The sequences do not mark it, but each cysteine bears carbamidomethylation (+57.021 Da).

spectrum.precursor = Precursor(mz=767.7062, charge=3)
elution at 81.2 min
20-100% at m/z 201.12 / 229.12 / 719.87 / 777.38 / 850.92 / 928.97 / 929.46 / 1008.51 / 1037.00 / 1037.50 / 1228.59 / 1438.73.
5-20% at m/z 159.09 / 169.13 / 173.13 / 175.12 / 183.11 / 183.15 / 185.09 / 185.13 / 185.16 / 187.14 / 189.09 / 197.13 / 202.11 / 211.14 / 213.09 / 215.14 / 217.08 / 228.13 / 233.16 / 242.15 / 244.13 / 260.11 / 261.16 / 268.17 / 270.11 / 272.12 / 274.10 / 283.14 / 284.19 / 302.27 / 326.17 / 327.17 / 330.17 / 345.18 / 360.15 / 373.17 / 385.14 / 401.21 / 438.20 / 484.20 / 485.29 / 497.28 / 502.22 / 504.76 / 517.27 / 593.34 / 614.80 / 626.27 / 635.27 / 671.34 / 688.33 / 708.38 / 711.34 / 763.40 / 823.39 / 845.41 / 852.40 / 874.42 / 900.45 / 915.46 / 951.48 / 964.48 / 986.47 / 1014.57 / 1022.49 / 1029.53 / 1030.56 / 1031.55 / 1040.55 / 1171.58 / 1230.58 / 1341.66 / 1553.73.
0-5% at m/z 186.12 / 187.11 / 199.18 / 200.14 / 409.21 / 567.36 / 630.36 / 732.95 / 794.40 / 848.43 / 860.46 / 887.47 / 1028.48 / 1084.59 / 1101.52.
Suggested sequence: VETDGVFDPLGYGKDDASLFR
Probability: 0.99
Precursor mass error: +0.3 ppm | Share of listed intensity explained: 67% | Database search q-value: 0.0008 | Protein: Light harvesting complex protein (LHCP29, D7FPU8) | Residues: 53-73 | Taxon: Ectocarpus siliculosus | Precursor neutral mass: 2300.097 Da
Peaks accounted for:
719.87 → y13++
201.12 → a2
229.12 → b2
850.92 → y15++
1037.50 → y19++ isotope
1438.73 → y13
1008.51 → y9
1228.59 → y11
929.46 → y17++ isotope
777.38 → y14++
1037.00 → y19++
928.97 → y17++
175.12 → y1
593.34 → y5
823.39 → y7
986.47 → y18++
183.15 → internal PL-CO
373.17 → internal TDGV
614.80 → y11++
1171.58 → y10
211.14 → internal PL
213.09 → internal DP
708.38 → y6
233.16 → internal LF-CO
217.08 → internal TD
272.12 → internal DGV
330.17 → b3
261.16 → internal LF
185.09 → internal DP-CO
951.48 → y8
900.45 → y16++
484.20 → b5-H2O
502.22 → b5
504.76 → y9++
1341.66 → y12
244.13 → internal KD
326.17 → internal DPL
268.17 → internal PLG
671.34 → y12++
189.09 → internal TD-CO
360.15 → internal FDP
1028.48 → y19-NH3++
1101.52 → y20++
186.12 → internal GK

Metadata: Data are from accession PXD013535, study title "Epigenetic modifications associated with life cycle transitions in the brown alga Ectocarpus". This one is from Ectocarpus siliculosus. Recorded for this sample: strain: Ec32; material: histones from isolated nuclei; extract: acid-extracted histones, SDS-PAGE gel band, protease digest. Proteins were proteolysed with trypsin. Note that the data were acquired on Q Exactive HF-X with HCD fragmentation.